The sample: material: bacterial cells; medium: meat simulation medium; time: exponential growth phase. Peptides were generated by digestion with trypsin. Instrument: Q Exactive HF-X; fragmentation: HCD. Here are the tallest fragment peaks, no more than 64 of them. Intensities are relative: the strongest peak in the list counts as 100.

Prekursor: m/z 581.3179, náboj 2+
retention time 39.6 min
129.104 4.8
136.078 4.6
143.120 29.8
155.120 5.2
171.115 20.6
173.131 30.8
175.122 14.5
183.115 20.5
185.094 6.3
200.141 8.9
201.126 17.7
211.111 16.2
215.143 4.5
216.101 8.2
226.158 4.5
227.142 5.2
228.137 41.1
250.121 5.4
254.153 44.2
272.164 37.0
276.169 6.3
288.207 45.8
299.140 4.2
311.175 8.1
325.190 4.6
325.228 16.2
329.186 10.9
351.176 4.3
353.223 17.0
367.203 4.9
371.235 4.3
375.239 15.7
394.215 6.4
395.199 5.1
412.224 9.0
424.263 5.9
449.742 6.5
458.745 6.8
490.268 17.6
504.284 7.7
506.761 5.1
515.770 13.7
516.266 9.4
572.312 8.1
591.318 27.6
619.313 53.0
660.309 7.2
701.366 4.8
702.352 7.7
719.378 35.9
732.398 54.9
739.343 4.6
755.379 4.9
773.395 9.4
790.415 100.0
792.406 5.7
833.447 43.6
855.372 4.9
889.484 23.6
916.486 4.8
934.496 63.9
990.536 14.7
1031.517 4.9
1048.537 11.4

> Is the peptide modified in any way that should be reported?
No, none.

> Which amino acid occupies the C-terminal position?
Arginine [R].

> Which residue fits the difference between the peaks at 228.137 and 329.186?
A residue mass of 101.048, that of threonine (T), matches the observed gap of 101.049.

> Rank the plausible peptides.
LNTTIEDVTR
Confidence in the match: very strong

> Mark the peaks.
y1 (175.122), a2 (200.141), b2-NH3 (211.111), b2 (228.137), y2 (276.169), b3-H2O (311.175), b3 (329.186), y3 (375.239), b4-H2O (412.224), y8-H2O^2 (458.745), y4 (490.268), y9-H2O^2 (515.770), y9-NH3^2 (516.266), precursor-H2O^2 (572.312), y5 (619.313), y6 (732.398), y7 (833.447), y8-H2O (916.486), y8 (934.496), y9-NH3 (1031.517), y9 (1048.537)
Likely co-fragmented peptide: GLTVAQSTDLR (2+), giving b2 (171.115), b3 (272.164), y2 (288.207), b4 (371.235), y4 (504.284), y5 (591.318), y6 (719.378), y7 (790.415), y8 (889.484), y9 (990.536)